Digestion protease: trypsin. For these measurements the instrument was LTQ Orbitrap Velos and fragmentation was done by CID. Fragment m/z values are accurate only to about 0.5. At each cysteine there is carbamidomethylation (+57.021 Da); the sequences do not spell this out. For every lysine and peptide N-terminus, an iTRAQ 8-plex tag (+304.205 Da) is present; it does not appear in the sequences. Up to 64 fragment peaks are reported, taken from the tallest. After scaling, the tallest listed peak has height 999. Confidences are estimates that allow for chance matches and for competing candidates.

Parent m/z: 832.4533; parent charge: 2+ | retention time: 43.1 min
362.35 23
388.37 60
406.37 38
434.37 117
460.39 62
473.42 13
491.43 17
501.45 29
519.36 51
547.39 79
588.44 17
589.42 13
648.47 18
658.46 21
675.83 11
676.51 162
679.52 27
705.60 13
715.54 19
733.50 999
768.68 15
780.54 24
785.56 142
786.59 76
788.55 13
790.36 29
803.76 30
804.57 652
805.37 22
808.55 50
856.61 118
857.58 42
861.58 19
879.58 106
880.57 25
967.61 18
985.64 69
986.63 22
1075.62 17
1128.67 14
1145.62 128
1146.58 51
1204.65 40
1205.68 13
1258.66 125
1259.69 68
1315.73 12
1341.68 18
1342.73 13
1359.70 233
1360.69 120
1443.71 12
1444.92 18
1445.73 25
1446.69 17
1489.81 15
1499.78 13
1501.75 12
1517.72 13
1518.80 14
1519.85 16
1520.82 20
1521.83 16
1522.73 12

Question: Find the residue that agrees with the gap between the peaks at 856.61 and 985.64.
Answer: For a gap of 129.03, the match is glutamate (E), with residue mass 129.04.

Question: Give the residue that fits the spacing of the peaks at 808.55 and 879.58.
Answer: It works out to 71.03, which fits alanine (A) (residue mass 71.04).

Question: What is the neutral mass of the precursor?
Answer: Mass (neutral) 1662.892 Da, computed as (m/z − 1.00728) × 2.

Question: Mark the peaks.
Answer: 785.56 y7, 1145.62 y10, 1258.66 y11, 856.61 y8, 879.58 b5, 786.59 y7+i, 985.64 y9, 1259.69 y11+i, 460.39 y4, 1146.58 y10+i, 519.36 b2, 808.55 b4, 857.58 y8+i, 1204.65 b8, 406.37 b1, 501.45 b2-18, 790.36 b4-18, 679.52 b3, 880.57 b5+i, 780.54 a4, 986.63 y9+i, 1205.68 b8+i

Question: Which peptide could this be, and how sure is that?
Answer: TLCEAPVESVVR
Confidence: secure, 99%
Other possibilities: -